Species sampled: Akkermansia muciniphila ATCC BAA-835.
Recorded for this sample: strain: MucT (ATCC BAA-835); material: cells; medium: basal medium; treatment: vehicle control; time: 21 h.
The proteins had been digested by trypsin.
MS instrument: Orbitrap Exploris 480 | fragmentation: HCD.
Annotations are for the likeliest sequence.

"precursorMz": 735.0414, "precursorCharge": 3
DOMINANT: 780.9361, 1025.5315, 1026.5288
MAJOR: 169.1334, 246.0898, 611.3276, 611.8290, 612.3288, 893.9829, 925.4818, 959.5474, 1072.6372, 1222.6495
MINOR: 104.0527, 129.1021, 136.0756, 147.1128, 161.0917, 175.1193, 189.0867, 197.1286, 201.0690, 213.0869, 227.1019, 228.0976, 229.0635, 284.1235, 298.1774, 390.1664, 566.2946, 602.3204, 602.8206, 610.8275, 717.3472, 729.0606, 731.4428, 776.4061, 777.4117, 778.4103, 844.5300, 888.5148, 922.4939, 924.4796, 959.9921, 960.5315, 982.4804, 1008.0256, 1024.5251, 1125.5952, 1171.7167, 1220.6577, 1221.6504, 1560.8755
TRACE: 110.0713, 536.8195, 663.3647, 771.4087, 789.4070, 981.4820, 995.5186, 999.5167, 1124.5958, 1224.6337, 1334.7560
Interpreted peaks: 129.1021 is y1-18 | 136.0756 is imm Y | 147.1128 is y1 | 161.0917 is a2 | 189.0867 is b2 | 228.0976 is b3-18 | 284.1235 is int GPE | 390.1664 is int PEY | 536.8195 is y9^2+ | 602.3204 is int PEYVL | 717.3472 is int PEYVLD | 731.4428 is y6 | 780.9361 is y13^2+ | 844.5300 is y7 | 893.9829 is y15^2+ | 922.4939 is y16^2+ | 959.5474 is y8 | 999.5167 is y18-17^2+ | 1008.0256 is y18^2+ | 1072.6372 is y9 | 1171.7167 is y10 | 1334.7560 is y11 | 1560.8755 is y13
First choice: TSGNGPEPEYVLDLSQQKLK (90%)
Mods: none; Error: -6.6 ppm; Backbone bonds with an ion: 11 of 19; Protein: AsmA-like C-terminal domain-containing protein (Amuc_1639, B2UM15); Protein positions: 222-241